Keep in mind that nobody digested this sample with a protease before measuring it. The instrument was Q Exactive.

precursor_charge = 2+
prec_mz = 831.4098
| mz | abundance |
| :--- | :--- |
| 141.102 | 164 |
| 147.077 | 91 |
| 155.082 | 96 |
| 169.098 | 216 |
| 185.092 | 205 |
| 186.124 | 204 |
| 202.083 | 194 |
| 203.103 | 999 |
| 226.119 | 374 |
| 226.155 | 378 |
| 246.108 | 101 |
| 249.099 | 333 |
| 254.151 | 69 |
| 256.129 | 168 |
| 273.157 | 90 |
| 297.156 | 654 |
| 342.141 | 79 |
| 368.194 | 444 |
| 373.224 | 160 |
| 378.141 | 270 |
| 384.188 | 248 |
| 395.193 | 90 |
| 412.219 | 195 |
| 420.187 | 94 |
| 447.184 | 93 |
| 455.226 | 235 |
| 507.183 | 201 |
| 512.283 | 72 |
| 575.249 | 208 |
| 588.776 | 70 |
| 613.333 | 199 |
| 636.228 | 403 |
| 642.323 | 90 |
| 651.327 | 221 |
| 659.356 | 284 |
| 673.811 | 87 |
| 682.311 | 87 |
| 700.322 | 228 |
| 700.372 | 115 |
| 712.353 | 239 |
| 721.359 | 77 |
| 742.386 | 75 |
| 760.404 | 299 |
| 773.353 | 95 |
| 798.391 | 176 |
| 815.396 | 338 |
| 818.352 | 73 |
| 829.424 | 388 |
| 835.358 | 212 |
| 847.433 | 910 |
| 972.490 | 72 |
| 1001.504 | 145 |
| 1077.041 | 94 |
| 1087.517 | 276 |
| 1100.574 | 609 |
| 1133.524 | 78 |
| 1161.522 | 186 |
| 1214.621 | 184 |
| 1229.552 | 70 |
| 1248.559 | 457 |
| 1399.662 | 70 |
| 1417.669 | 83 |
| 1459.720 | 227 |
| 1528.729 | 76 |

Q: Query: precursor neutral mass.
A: Subtract 1.00728 from the m/z and multiply the result by 2: 1660.805 Da.

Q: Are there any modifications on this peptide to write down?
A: Negative.

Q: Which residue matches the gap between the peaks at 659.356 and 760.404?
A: The spacing comes out at 101.048. That corresponds to threonine (T), residue mass 101.048.

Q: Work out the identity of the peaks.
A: internal-PG (155.08), y2-18 (185.09), internal-NS (202.08), y2 (203.10), internal-PK (226.16), internal-SSA (246.11), internal-PGV (254.15), y3-18 (256.13), internal-PGVN (368.19), b3 (373.22), internal-PGVNS (455.23), internal-PKTNA (512.28), internal-PKTNAT (613.33), b6-17 (642.32), b13^2 (651.33), b6 (659.36), y8-18 (700.32), b15-18^2 (721.36), b7-18 (742.39), b7 (760.40), y9 (815.40), b8-18 (829.42), b8 (847.43), b10 (1001.50), b11 (1100.57), b12 (1214.62), b15 (1459.72), b16-18 (1528.73)

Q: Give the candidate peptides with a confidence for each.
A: FPKTNATSPGVNSSASP [0.99]

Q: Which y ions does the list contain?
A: y2 and y9.

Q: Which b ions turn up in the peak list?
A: b3, b6, b7, b8, b10, b11, b12, b13 and b15.